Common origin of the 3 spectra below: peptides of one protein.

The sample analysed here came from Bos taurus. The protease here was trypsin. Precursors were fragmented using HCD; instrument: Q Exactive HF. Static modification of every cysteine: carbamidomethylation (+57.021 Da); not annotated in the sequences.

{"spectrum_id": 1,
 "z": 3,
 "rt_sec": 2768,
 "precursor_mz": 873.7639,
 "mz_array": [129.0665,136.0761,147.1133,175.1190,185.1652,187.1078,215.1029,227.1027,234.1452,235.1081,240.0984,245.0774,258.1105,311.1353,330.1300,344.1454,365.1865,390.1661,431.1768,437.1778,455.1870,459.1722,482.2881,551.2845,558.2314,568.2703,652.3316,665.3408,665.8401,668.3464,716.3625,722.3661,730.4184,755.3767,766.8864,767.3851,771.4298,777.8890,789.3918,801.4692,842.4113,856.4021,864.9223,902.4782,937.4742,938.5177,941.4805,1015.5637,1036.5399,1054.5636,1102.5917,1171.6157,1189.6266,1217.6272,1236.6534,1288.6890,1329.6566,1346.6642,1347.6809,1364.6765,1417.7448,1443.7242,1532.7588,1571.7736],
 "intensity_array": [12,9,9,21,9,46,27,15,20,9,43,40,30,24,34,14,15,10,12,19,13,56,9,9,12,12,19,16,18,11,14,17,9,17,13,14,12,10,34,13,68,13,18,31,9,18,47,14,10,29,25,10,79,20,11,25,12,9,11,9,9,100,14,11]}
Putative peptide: EQASGIVSFEQPEYLVSSGEHVAR [almost certain, 99%]
Identified fragments: 175.1190 y1; 482.2881 y4; 668.3464 y6; 755.3767 y7; 842.4113 y8; 941.4805 y9; 1054.5636 y10; 1217.6272 y11; 1346.6642 y12; 1443.7242 y13; 722.3661 y13^2; 1571.7736 y14; 258.1105 b2; 777.8890 y14-NH3^2; 240.0984 b2-H2O; 311.1353 b3-H2O; 455.1870 b5-H2O; 568.2703 b6-H2O; 390.1661 int(PEY); 136.0761 Imm-Y
Probable second peptide in the scan: DVDEVSSLLHTSVMSK (2+), giving 147.1133 y1; 215.1029 b2; 234.1452 y2; 330.1300 b3; 365.1865 y3; 459.1722 b4; 551.2845 y5; 652.3316 y6; 789.3918 y7; 902.4782 y8; 1015.5637 y9; 1102.5917 y10; 1189.6266 y11; 1288.6890 y12; 1417.7448 y13; 1532.7588 y14

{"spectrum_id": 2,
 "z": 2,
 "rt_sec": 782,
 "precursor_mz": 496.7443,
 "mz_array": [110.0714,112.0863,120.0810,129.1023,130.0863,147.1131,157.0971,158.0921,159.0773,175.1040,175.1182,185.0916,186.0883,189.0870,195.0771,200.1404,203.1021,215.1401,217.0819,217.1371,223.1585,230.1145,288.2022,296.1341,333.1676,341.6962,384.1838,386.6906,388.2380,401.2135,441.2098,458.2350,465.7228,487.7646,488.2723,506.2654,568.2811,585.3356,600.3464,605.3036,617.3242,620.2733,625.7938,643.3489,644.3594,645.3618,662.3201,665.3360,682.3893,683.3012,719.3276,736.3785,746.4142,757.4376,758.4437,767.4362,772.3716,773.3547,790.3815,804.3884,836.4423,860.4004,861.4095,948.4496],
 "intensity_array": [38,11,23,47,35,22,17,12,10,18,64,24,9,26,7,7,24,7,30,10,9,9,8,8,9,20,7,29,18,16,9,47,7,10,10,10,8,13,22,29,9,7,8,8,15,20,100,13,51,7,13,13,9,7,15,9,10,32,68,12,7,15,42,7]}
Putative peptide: TTQGFGPER [almost certain, 99%]
Identified fragments: 175.1182 y1; 401.2135 y3; 458.2350 y4; 605.3036 y5; 662.3201 y6; 790.3815 y7; 203.1021 b2; 158.0921 y1-NH3; 384.1838 y3-NH3; 441.2098 y4-NH3; 772.3716 y7-H2O; 773.3547 y7-NH3; 386.6906 y7-H2O^2; 185.0916 b2-H2O; 186.0883 int(QG); 230.1145 int(TQ); 112.0863 Imm-R-NH3; 120.0810 Imm-F

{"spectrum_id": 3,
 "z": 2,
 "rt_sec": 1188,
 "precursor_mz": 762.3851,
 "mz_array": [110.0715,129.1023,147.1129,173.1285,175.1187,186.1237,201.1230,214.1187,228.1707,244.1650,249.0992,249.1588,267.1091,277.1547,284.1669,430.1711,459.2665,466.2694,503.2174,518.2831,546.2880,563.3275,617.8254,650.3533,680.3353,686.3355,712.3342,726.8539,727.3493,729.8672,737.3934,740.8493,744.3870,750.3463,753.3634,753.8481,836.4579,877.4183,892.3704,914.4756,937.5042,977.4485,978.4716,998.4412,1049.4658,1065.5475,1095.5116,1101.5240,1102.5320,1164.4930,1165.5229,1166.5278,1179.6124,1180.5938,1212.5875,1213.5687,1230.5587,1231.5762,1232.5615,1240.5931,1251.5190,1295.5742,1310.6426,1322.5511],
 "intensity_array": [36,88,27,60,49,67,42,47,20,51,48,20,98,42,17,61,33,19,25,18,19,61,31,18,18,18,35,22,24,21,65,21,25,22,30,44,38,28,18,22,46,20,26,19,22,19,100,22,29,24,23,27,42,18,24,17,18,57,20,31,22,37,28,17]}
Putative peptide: NVMNQTVSSPPPPR [almost certain, 99%]
Identified fragments: 175.1187 y1; 466.2694 y4; 563.3275 y5; 650.3533 y6; 737.3934 y7; 836.4579 y8; 937.5042 y9; 1065.5475 y10; 1179.6124 y11; 1310.6426 y12; 214.1187 b2; 186.1237 a2; 753.3634 parent-H2O^2

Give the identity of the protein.
Integrin beta (ITGB4, E1B864).